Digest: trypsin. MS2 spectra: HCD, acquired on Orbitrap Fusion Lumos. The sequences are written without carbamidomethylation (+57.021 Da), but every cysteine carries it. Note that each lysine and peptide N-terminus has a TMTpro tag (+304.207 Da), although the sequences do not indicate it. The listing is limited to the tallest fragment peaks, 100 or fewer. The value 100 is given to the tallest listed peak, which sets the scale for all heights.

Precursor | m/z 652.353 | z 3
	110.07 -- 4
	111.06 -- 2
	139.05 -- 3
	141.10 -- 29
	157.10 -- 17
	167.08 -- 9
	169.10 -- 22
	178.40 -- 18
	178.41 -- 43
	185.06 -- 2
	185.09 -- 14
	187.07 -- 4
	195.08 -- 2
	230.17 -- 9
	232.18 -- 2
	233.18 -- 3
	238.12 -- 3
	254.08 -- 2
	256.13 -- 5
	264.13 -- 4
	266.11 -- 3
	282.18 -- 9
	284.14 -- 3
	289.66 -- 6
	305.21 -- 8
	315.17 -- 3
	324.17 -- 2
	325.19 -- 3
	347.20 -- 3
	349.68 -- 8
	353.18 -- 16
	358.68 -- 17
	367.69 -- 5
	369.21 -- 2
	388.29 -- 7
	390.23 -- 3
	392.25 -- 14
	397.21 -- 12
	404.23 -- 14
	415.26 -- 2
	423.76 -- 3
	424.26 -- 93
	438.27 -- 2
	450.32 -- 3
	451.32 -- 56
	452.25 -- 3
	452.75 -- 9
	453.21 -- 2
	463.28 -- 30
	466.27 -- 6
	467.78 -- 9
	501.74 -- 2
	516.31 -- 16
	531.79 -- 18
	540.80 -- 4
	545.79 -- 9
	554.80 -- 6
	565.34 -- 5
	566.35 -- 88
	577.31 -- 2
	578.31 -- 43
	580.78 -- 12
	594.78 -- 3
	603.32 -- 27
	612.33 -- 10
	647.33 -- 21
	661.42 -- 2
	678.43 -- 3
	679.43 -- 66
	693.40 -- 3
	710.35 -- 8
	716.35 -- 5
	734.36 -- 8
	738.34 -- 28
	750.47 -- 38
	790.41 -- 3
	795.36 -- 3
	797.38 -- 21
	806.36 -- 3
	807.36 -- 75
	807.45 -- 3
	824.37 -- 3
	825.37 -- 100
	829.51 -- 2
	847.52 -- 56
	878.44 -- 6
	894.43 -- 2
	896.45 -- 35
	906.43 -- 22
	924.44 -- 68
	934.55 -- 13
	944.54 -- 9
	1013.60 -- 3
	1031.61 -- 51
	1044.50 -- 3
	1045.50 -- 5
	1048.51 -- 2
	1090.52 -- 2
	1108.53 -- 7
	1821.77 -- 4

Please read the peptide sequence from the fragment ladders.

Precursor at m/z 652.353 and 3+, hence neutral mass 1954.037 Da.

y ions read from the C-terminal end; the starting point is water plus a proton (19.018):
y1 451.32: +432.30 = K(+304.21)
y2 566.35: +115.03 = D
y3 679.43: +113.08 = L/I
y4 750.47: +71.04 = A
y5 847.52: +97.05 = P
y6 934.55: +87.03 = S
y7 1031.61: +97.06 = P
From the last y ion up to MH+: 923.43 = a gap, left open

Starting from a proton (1.007), the b series reads from the N-terminus:
b1 392.25: +391.24 = S with the terminal +304.21
b2 463.28: +71.03 = A
b3 578.31: +115.03 = D
b4 738.34: +160.03 = C(+57.02)
b5 825.37: +87.03 = S
b6 924.44: +99.07 = V
b8 1108.53: +184.09 = a gap (could be P + S, in either order)

The match is the peptide SADCSVPSPALDK. Its calculated mass is 1954.033 Da. These steps cannot tell L from I.

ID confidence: high
Assigned peaks: y1 +K = 451.32, y2 +D = 566.35, y3 +L = 679.43, y4 +A = 750.47, y5 +P = 847.52, y5^2 = 424.26, y6 +S = 934.55, y6^2 = 467.78, y7 +P = 1031.61, y7^2 = 516.31, b1 +S = 392.25, b2 +A = 463.28, b3 +D = 578.31, b4 +C = 738.34, b5 +S = 825.37, b6 +V = 924.44, b8 +PS = 1108.53, y3-H2O = 661.42, y5-H2O = 829.51, y5-H2O^2 = 415.26, y7-H2O = 1013.60, b5-H2O = 807.36, b6-H2O = 906.43, b8-H2O = 1090.52, a4 = 710.35, a5 = 797.38, a6 = 896.45, int(PA-CO) = 141.10, int(PS-CO) = 157.10, int(PS-H2O) = 167.08, int(PA) = 169.10, int(PS) = 185.09, int(AD) = 187.07, int(SPA-H2O) = 238.12, int(SPA) = 256.13, int(PAL) = 282.18, int(PSPA) = 353.18, int(SPAL) = 369.21, int(PALD) = 397.21, int(PSPAL) = 466.27, tag ion = 305.21